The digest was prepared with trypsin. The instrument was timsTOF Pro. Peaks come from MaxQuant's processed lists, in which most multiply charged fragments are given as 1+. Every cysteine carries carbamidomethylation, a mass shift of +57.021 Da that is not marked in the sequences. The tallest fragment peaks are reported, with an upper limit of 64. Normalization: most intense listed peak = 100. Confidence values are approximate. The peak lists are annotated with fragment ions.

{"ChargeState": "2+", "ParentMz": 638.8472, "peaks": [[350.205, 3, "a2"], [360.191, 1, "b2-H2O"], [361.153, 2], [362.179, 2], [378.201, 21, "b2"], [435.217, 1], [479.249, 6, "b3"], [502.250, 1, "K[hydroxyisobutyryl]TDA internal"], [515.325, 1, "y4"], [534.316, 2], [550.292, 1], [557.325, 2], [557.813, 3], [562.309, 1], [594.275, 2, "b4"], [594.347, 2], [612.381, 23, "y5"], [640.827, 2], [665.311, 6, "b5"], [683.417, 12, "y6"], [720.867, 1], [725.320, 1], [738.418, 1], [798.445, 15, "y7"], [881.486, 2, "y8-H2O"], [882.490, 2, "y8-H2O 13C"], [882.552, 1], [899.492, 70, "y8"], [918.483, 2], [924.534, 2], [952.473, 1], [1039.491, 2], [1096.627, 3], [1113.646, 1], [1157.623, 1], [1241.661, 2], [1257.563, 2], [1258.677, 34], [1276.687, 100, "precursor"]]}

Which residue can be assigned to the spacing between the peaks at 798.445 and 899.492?
Delta = 101.047; match: threonine (T) (residue mass 101.048).

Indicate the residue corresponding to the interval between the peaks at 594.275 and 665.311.
Gap 71.036: alanine (A), residue mass 71.037.

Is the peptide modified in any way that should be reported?
Yes, it has hydroxyisobutyrylation on K2.

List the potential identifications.
- YK[hydroxyisobutyryl]TDAPLNIR (confidence 90%)

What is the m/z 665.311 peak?
mz=665.311; ion=b5; description=the first 5 residues (YKTDA), charge 1+

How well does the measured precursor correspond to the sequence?
The m/z calculates to 638.8484, so the error is -1.9 ppm.

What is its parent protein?
Heat shock protein 75 kDa, mitochondrial (Trap1, Q9CQN1), residues 333 to 342.